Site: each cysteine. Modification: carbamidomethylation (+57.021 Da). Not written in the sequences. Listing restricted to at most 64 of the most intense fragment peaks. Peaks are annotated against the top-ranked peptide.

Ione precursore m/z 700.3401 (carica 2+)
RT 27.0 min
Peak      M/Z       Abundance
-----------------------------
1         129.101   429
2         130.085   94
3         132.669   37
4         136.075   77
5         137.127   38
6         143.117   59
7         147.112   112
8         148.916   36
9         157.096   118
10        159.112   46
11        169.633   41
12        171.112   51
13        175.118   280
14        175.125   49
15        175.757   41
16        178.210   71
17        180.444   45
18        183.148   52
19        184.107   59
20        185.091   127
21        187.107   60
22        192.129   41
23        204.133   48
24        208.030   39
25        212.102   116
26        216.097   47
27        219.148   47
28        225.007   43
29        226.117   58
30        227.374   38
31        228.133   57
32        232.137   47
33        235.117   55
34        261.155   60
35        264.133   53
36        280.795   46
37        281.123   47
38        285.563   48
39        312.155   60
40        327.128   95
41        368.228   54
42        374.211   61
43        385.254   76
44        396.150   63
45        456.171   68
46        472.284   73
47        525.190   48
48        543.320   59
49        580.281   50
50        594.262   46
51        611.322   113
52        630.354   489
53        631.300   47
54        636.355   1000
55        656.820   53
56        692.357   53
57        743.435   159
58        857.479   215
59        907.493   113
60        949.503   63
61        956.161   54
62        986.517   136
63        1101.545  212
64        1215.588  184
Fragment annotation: 157.096 a2; 175.118 y1; 185.091 b2; 281.123 b3-H2O; 327.128 PND internal; 368.228 y3-NH3; 385.254 y3; 396.150 b4-H2O; 456.171 PNDE internal; 472.284 y4; 525.190 b5-H2O; 543.320 y5; 630.354 y6; 656.820 y12²⁺; 743.435 y7; 857.479 y8; 986.517 y9; 1101.545 y10; 1215.588 y11
ID: SPNDENISASPLR (near certain, 99%)
PTMs: none
Formula: C57H94N18O23
Precursor error: -5.9 ppm
Matched intensity: 40%
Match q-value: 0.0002
Protein's organism: Flavobacterium johnsoniae
Residues the ladder does not order: P11-L12

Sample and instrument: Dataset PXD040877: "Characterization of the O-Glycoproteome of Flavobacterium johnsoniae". Organism(s): Flavobacterium johnsoniae UW101. The study characterises the O-glycoproteome of the gliding Bacteroidota bacterium Flavobacterium johnsoniae, identifying glycosylation sites and the major glycan structure. Cells were fractionated into membrane (cell envelope), soluble and culture fluid fractions. Each fraction was separated by SDS-PAGE into 12 bands and analysed. Sample conditions: strain: UW101; material: soluble fraction; extract: SDS-PAGE gel bands, trypsin digest. Proteins were proteolysed with trypsin. Recorded on Orbitrap Fusion Lumos.